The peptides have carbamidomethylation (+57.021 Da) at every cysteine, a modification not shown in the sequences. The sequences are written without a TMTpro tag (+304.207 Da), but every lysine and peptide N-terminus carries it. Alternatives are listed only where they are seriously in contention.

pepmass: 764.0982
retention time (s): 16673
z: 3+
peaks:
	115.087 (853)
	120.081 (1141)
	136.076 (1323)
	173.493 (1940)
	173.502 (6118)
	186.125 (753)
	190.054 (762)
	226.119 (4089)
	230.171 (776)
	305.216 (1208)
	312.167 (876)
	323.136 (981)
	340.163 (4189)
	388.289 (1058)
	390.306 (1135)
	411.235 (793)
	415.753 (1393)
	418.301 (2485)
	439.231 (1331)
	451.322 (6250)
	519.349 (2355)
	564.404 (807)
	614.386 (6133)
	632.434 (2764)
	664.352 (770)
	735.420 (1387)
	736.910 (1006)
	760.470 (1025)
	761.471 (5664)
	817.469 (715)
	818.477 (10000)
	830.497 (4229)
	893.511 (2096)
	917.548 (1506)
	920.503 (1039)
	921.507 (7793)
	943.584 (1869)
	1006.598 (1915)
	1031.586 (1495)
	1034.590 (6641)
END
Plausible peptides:
  ITLECLPQNVGFYK - 99%
Explained intensity: 71%
Bond coverage: 11 of 13
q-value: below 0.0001
From protein: Glucosamine 6-phosphate N-acetyltransferase (Gnpnat1, Q9JK38)
Residues: 153-166
Protein's organism: Mus musculus
Peak labels:
120.081	imm(F)
136.076	imm(Y)
226.119	int PQ
305.216	cleaved tag
340.163	int PQN
390.306	a1+
418.301	b1+
439.231	int PQNV
451.322	y1+
519.349	b2+
614.386	y2+
632.434	b3+
761.471	b4+
818.477	y4+
893.511	a5+
917.548	y5+
921.507	b5+
1006.598	a6+
1031.586	y6+
1034.590	b6+

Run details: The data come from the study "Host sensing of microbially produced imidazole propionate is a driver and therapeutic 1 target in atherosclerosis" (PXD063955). The material is from Mus musculus. Digest: trypsin. MS/MS on Orbitrap Fusion, fragmentation by HCD.